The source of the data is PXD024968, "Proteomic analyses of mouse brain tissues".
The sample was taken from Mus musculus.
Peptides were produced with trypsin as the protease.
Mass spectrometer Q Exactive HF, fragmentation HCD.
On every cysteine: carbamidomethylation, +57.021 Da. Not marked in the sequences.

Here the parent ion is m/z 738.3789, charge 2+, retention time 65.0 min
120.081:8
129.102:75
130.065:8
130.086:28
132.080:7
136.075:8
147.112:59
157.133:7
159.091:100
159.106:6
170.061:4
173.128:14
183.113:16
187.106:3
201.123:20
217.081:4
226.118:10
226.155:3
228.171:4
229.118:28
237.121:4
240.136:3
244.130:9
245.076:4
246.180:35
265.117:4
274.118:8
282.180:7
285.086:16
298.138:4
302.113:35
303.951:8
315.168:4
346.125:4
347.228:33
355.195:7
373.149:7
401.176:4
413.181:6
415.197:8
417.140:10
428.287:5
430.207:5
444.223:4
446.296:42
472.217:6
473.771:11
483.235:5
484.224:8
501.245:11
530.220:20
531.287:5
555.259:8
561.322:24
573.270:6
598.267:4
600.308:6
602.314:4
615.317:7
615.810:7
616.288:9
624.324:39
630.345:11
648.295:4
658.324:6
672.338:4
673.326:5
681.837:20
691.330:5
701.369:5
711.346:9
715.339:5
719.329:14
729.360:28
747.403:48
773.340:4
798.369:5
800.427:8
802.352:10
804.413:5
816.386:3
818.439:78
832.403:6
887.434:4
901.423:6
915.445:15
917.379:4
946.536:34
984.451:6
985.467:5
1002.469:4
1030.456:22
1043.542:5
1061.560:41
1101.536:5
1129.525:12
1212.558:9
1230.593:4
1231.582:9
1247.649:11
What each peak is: 147.112: y_1, 246.180: y_2, 347.228: y_3, 446.296: y_4, 561.322: y_5, 747.403: y_6, 818.439: y_7, 946.536: y_8, 473.771: y_8²⁺, 1061.560: y_9, 531.287: y_9²⁺, 1247.649: y_10, 624.324: y_10²⁺, 681.837: y_11²⁺, 229.118: b_2, 415.197: b_3, 530.220: b_4, 658.324: b_5, 729.360: b_6, 1030.456: b_8, 1129.525: b_9, 129.102: y_1-H2O, 130.086: y_1-NH3, 228.171: y_2-H2O, 428.287: y_4-H2O, 800.427: y_7-H2O, 1043.542: y_9-H2O, 615.317: y_10-H2O²⁺, 615.810: y_10-NH3²⁺, 673.326: y_11-NH3²⁺, 711.346: b_6-H2O, 1212.558: b_10-H2O, 201.123: a_2, 1002.469: a_8, 1101.536: a_9, 244.130: int. DK, 274.118: int. DW-CO, 302.113: int. DW, 315.168: int. DKA, 373.149: int. AWD, 417.140: int. DWD, 430.207: int. WDK, 472.217: int. AWDV, 501.245: int. WDKA, 159.091: immonium W
Best candidate: LDWDKAWDVTVK (confidence 0.99)
Modifications: none
Chemical formula: C69H102N16O20
Calculated monoisotopic mass: 1474.7456 Da
Mass error: -1.6 ppm
Explained intensity: 73%
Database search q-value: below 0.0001
From protein: Glycogen phosphorylase, muscle form (Pygm, Q9WUB3)
Taxon: Mus musculus
Precursor neutral mass: 1474.743 Da
Stretches of unproven order: none